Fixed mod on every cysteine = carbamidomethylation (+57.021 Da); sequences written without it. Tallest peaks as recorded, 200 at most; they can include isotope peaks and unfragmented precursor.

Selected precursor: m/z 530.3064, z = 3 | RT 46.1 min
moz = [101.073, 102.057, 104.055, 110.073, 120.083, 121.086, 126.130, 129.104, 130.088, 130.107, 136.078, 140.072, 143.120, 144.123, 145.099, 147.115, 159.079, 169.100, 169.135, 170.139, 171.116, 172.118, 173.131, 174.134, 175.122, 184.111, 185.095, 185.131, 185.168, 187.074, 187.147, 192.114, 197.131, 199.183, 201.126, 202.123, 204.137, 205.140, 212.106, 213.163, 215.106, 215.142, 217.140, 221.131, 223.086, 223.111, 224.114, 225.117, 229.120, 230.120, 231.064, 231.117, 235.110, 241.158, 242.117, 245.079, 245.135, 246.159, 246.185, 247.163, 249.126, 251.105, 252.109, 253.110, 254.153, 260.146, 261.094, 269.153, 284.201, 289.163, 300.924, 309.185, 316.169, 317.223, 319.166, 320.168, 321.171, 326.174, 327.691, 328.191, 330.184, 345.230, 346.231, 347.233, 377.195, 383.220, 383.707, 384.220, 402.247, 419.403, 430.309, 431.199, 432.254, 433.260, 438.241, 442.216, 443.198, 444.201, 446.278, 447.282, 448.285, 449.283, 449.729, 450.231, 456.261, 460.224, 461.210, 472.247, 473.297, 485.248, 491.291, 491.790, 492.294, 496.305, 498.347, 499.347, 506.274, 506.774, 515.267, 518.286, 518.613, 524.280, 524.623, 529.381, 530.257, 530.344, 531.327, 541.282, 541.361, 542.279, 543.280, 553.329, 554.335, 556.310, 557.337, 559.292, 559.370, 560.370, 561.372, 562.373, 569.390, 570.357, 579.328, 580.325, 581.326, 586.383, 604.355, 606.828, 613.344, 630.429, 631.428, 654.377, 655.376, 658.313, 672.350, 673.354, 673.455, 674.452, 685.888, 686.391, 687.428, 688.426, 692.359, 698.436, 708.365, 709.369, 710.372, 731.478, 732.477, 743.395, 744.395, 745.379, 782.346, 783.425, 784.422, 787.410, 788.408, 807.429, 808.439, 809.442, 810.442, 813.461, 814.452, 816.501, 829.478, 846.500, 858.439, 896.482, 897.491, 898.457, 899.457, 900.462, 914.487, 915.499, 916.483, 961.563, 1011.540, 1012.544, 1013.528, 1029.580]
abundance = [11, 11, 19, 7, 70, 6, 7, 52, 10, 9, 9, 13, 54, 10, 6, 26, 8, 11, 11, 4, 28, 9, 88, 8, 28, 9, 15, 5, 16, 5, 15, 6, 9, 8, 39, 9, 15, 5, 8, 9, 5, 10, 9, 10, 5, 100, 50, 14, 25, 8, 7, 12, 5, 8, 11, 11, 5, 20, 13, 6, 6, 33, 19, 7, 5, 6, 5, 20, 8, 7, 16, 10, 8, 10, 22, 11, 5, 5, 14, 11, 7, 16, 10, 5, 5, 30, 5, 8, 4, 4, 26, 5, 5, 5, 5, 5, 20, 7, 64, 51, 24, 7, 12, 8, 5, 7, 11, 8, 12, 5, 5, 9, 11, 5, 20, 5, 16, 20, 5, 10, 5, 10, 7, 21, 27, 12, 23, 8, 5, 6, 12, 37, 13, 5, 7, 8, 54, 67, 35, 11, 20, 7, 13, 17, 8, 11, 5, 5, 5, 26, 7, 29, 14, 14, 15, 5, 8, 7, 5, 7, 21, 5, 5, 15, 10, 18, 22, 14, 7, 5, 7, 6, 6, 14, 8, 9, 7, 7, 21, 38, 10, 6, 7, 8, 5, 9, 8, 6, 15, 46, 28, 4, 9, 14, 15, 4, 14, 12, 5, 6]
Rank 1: SIKDLDADTTVLAVK, probability 90%
Modifications: none; Chemical formula: C69H121N17O25; Theoretical neutral mass: 1587.8720 Da; Bond coverage: 9 of 14; Measured neutral mass: 1587.897 Da; Order not shown by the fragments: S1-I2, K3-L5, D6-A7, T10-V11
Peak labels:
m/z 147.115: y1
m/z 246.185: y2
m/z 317.223: y3
m/z 430.309: y4
m/z 630.429: y6
m/z 731.478: y7
m/z 846.500: y8
m/z 201.126: b2
m/z 557.337: b5
m/z 858.439: b8
m/z 129.104: y1-H2O
m/z 130.088: y1-NH3
m/z 829.478: y8-NH3
m/z 685.888: y13-H2O 2+
m/z 173.131: a2
m/z 130.107: y1-H2O iso1
m/z 174.134: a2 iso1
m/z 631.428: y6 iso1
m/z 686.391: y13-H2O 2+ iso1
m/z 732.477: y7 iso1

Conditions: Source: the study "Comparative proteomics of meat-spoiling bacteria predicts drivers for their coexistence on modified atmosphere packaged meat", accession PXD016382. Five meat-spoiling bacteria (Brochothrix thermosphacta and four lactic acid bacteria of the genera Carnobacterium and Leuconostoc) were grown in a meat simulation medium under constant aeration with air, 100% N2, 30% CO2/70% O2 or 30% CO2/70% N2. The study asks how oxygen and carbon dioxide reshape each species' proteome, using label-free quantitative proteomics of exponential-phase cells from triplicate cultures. The enzyme used for digestion was trypsin. Fragmentation: HCD; instrument: Q Exactive HF-X.